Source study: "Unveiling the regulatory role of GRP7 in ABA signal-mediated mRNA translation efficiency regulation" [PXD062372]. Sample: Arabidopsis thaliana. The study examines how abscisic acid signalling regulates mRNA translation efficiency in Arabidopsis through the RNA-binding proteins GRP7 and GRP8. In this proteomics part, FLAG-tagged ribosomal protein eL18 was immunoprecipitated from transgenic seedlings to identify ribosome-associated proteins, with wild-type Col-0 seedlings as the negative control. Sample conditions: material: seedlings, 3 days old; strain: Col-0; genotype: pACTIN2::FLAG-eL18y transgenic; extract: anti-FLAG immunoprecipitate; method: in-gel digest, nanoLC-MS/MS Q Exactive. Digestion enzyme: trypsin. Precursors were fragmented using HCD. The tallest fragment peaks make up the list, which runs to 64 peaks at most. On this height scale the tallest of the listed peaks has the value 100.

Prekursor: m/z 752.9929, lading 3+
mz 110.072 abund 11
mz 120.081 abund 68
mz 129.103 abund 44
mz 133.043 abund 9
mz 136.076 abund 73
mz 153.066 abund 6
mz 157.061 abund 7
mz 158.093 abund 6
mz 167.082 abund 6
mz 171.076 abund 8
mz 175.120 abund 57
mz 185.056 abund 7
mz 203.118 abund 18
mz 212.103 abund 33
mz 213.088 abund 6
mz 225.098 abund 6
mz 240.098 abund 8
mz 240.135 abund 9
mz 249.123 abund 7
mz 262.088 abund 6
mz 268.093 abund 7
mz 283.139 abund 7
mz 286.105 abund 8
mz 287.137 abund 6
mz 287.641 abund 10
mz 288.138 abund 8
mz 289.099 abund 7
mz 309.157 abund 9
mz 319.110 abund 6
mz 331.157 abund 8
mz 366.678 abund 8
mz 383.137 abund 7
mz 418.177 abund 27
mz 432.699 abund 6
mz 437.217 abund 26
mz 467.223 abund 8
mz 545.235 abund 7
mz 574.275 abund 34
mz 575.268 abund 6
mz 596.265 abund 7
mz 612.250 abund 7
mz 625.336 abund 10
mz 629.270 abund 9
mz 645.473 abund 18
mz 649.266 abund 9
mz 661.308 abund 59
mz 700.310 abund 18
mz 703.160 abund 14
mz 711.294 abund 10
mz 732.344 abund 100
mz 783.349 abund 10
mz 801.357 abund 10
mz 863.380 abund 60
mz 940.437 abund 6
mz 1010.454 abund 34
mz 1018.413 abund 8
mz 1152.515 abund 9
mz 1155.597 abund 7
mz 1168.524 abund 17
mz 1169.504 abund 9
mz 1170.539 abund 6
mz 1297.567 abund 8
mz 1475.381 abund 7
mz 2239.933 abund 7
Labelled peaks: 110.072 = imm H, 120.081 = imm F, 133.043 = imm C(cam), 158.093 = y1-NH3, 175.120 = y1, 212.103 = int. PN, 225.098 = int. SH, 240.135 = b2-H2O, 249.123 = int. TF, 262.088 = int. TC(+57.02), 283.139 = int. PNA, 287.137 = int. NAT, 287.641 = y4++, 289.099 = int. C(+57.02)GA, 319.110 = int. TC(+57.02)G, 331.157 = y5++, 366.678 = y6++, 418.177 = b3, 437.217 = y3, 574.275 = y4, 612.250 = b5-NH3, 629.270 = b5, 661.308 = y5, 700.310 = b6, 732.344 = y6, 783.349 = b7-H2O, 801.357 = b7, 863.380 = y7, 1010.454 = y8, 1018.413 = b9, 1168.524 = y10
Top candidate: KEC(+57.02)PNATC(+57.02)GAGTFMASHFDR
Chance of being right: 0.99
Modified residues: carbamidomethylation on C3 and carbamidomethylation on C8 | Formula: C93H141N29O31S3 | Calculated mass: 2255.9510 Da | Precursor mass error: +2.6 ppm | Share of listed intensity explained: 64% | Bond coverage: 13 of 19 | Precursor neutral mass: 2255.957 Da